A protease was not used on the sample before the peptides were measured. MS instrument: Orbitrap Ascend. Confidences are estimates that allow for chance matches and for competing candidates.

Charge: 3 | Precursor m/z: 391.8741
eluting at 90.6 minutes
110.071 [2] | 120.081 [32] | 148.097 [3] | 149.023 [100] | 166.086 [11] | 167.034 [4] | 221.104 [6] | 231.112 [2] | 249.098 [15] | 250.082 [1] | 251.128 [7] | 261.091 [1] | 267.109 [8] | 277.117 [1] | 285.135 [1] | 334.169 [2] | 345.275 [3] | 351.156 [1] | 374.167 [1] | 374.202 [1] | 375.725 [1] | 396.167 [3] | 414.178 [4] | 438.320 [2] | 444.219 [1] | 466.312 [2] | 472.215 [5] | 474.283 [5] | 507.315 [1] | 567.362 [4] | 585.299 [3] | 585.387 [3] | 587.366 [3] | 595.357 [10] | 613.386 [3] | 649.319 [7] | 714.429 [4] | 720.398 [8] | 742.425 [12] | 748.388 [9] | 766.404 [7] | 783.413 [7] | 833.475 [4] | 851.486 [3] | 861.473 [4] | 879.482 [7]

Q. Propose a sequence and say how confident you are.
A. EHFPRVLEF (prob. 0.99)

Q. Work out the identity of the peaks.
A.
- 166.086: y1
- 267.109: b2
- 414.178: b3
- 334.169: b5++
- 766.404: b6
- 879.482: b7
- 277.117: y2-H2O
- 742.425: y6-H2O
- 249.098: b2-H2O
- 396.167: b3-H2O
- 649.319: b5-H2O
- 748.388: b6-H2O
- 861.473: b7-H2O
- 851.486: a7
- 466.312: internal PRVL
- 595.357: internal PRVLE
- 110.071: immonium H
- 120.081: immonium F

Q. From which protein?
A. TERF1-interacting nuclear factor 2 (TINF2, Q9BSI4), residues 29 to 37.

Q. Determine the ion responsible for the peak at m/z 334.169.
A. m/z 334.169 is assigned as b5++, that is, the first 5 residues (EHFPR), charge 2+.

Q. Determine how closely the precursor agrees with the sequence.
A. We calculate m/z 391.8732, so the error is +2.2 ppm.

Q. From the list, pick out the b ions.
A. b2, b3, b5, b6 and b7.